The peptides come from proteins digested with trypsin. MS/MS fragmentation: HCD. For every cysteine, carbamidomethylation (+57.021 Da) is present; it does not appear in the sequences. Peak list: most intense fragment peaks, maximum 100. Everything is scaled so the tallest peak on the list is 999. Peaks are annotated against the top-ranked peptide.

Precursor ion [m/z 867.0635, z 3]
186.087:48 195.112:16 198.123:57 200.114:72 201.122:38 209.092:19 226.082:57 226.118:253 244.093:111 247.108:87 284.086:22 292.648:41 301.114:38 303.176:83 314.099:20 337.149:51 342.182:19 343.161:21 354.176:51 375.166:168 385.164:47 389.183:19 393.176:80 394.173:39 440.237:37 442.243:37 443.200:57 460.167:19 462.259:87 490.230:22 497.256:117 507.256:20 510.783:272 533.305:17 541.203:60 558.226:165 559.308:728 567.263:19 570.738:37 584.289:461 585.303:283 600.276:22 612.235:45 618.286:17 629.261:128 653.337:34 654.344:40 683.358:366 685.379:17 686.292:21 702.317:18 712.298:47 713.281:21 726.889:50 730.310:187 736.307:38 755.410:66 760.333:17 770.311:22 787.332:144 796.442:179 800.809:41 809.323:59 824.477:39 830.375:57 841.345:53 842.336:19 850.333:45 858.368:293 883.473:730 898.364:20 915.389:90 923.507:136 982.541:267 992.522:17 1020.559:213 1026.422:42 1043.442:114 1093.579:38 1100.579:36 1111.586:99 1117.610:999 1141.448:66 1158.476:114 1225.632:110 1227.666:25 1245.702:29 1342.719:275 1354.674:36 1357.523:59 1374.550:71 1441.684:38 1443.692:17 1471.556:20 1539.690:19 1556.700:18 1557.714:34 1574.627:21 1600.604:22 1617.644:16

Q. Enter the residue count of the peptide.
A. 24 residues.

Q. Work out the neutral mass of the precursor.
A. Result 2598.169 Da; calc: (m/z − 1.00728) × 3.

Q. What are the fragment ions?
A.
883.473 y8
584.289 y5
683.358 y6
858.368 b8
982.541 y9
730.310 b6
796.442 y7
558.226 b4
787.332 b7
629.261 b5
497.256 y4
1043.442 b10
1158.476 b11
244.093 int. QD
1225.632 y11
1111.586 y10
915.389 b9
303.176 y2
200.114 b1
1374.550 b13
1141.448 b11-NH3
541.203 b4-NH3
1357.523 b13-NH3
809.323 b15(2+)
830.375 a8
443.200 b3
841.345 b8-NH3
186.087 int. GQ
385.164 b7-H2O(2+)
712.298 b6-H2O
850.333 b16-NH3(2+)
612.235 b5-NH3
1026.422 b10-NH3
800.809 b15-NH3(2+)
292.648 y5(2+)
394.173 b7(2+)
201.122 int. SL
1093.579 y10-H2O
301.114 int. GQD
1441.684 y13
442.243 y8(2+)
570.738 b11-H2O(2+)
440.237 y3
1354.674 y12
1600.604 b15-NH3
770.311 b7-NH3
343.161 int. NEV
713.281 b6-NH3
1471.556 b14-NH3
898.364 b9-NH3
342.182 y6(2+)
1539.690 y14-NH3
567.263 y5-NH3
460.167 int. QDSE
702.317 a6
1617.644 b15

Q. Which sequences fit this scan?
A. [Carbamyl]-RQDDATGAGQDSENEVSLVSGHQR
Assignment confidence: 99%
Not ruled out: n/a

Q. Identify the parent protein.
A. Ankyrin-1 (ANK1, P16157), residues 1655 to 1678.

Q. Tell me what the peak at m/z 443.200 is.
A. At m/z 443.200: b3, corresponding to the first 3 residues (RQD), charge 1+.

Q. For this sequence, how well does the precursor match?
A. The m/z should be 867.0624 in theory, so the error is +1.2 ppm.